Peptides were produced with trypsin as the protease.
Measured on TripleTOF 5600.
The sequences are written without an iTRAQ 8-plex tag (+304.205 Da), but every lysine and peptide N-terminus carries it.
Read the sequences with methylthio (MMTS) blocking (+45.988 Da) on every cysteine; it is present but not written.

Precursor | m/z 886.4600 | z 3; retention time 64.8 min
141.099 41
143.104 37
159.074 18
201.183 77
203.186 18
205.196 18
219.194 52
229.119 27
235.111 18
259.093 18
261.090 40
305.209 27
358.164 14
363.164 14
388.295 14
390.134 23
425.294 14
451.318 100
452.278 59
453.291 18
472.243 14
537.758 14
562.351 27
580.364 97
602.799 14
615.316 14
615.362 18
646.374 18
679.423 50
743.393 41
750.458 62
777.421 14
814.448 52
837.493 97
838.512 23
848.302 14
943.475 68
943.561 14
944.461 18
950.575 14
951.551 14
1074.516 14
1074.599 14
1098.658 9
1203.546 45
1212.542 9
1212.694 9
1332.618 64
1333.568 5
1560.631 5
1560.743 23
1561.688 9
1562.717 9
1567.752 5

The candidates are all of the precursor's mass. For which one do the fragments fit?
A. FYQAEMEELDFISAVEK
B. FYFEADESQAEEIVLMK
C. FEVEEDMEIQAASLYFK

Option A. Matched ions (b and y): 15 for A, 2 for B and 2 for C.

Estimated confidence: very high
Annotation:
* 159.074 = int. SA
* 229.119 = int. LD
* 259.093 = int. EE
* 261.090 = int. EM
* 305.209 = tag ion
* 363.164 = int. YQA
* 390.134 = int. EME
* 451.318 = y1
* 452.278 = b1
* 562.351 = y2-H2O
* 580.364 = y2
* 679.423 = y3
* 743.393 = b3
* 750.458 = y4
* 814.448 = b4
* 837.493 = y5
* 943.475 = b5
* 950.575 = y6
* 1074.516 = b6
* 1203.546 = b7
* 1212.694 = y8
* 1332.618 = b8
* 1560.743 = b10